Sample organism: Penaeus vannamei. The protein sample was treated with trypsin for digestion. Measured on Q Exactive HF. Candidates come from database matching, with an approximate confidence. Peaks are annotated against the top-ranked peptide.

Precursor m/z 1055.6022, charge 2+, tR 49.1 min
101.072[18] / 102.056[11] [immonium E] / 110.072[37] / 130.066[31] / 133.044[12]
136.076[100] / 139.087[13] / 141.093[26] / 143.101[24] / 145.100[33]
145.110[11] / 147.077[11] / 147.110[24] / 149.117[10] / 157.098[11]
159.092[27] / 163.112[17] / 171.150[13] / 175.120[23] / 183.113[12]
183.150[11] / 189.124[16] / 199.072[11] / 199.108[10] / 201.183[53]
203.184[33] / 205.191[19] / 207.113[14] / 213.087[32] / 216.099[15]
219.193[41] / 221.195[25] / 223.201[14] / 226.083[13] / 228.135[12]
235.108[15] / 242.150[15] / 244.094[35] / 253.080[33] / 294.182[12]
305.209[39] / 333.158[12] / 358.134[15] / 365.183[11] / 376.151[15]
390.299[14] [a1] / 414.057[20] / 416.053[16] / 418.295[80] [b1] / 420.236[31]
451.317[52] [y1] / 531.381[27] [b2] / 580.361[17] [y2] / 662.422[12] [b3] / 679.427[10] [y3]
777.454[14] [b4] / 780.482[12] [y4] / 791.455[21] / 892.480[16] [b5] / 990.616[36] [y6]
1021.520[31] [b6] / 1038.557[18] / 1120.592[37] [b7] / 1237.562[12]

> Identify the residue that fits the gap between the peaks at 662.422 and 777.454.
It works out to 115.032, which fits aspartate (D) (residue mass 115.027).

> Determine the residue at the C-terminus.
It is lysine (K).

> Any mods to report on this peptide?
Yes, the peptide bears an iTRAQ 8-plex tag on the N-terminus and an iTRAQ 8-plex tag on K13.

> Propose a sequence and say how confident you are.
[iTRAQ8plex]-ILMDDEVPITVEK[iTRAQ8plex], almost certain, 99%

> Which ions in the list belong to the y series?
y1, y2, y3, y4 and y6.